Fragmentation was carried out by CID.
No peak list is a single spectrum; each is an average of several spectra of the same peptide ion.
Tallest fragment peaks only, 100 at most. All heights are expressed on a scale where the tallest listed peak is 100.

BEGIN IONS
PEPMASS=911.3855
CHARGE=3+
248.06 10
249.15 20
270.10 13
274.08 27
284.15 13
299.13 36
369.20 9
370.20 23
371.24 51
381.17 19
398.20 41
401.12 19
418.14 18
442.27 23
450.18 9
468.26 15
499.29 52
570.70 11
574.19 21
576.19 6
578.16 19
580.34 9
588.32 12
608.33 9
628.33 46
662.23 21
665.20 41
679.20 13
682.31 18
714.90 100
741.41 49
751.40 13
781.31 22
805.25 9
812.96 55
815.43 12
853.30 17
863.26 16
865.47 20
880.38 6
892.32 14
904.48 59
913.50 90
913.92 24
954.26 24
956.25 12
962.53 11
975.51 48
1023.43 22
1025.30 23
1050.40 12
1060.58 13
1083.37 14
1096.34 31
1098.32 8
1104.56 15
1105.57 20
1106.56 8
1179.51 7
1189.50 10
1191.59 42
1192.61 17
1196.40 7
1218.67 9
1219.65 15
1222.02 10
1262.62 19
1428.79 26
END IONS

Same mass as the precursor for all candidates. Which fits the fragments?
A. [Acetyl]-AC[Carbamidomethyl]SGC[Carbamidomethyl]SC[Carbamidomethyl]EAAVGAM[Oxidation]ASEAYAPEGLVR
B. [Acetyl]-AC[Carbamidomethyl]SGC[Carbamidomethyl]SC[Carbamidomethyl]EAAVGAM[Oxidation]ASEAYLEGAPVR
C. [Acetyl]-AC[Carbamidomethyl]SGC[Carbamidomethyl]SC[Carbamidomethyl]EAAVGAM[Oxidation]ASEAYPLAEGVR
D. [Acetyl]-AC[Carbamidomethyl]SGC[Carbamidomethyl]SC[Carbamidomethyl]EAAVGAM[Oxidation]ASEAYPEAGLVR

B - [Acetyl]-AC[Carbamidomethyl]SGC[Carbamidomethyl]SC[Carbamidomethyl]EAAVGAM[Oxidation]ASEAYLEGAPVR. Matched b and y fragment ions: 13 for A, 17 for B, 13 for C and 13 for D.

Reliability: 99%
What each peak is: 274.08 is b2, 371.24 is y3, 418.14 is b4, 442.27 is y4, 499.29 is y5, 578.16 is b5, 628.33 is y6, 665.20 is b6, 741.41 is y7, 904.48 is y8, 954.26 is b8, 975.51 is y9, 1025.30 is b9, 1096.34 is b10, 1104.56 is y10, 1105.57 is y10 13C, 1106.56 is y10 13C2, 1191.59 is y11, 1192.61 is y11 13C, 1262.62 is y12